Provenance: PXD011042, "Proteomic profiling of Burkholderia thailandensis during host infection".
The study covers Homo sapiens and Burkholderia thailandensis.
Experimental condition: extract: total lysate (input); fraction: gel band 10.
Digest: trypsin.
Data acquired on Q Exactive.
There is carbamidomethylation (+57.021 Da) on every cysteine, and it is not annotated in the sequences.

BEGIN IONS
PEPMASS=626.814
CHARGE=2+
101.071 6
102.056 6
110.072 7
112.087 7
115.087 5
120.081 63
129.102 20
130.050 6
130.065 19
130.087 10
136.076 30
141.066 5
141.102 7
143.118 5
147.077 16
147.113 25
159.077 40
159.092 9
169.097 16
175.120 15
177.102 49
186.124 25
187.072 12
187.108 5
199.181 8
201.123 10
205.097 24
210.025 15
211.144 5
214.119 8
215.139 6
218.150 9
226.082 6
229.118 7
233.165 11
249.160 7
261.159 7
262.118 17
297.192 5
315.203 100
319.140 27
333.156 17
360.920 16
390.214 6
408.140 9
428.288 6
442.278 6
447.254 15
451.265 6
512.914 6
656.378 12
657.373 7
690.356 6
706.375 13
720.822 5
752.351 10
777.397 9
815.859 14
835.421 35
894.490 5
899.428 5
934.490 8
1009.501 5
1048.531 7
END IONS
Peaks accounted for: 102.056: E immonium | 120.081: F immonium | 129.102: y1-H2O | 130.087: y1-NH3 | 136.076: Y immonium | 141.102: internal-PA-CO | 147.113: y1 | 169.097: internal-PA | 177.102: a2 | 186.124: internal-NV-CO | 201.123: y2-NH3 | 205.097: b2 | 211.144: internal-IP | 214.119: internal-NV | 218.150: y2 | 229.118: internal-VE | 262.118: internal-FN | 297.192: y3-H2O | 315.203: y3 | 319.140: b3 | 408.140: internal-EDY | 428.288: y4 | 706.375: y6 | 835.421: y7 | 934.490: y8 | 1048.531: y9
Top hit: GFNVEDYIPAK (confidence 99%)
Formula: C58H85N13O18
Share of listed intensity explained: 59%
Bond coverage: 8 of 10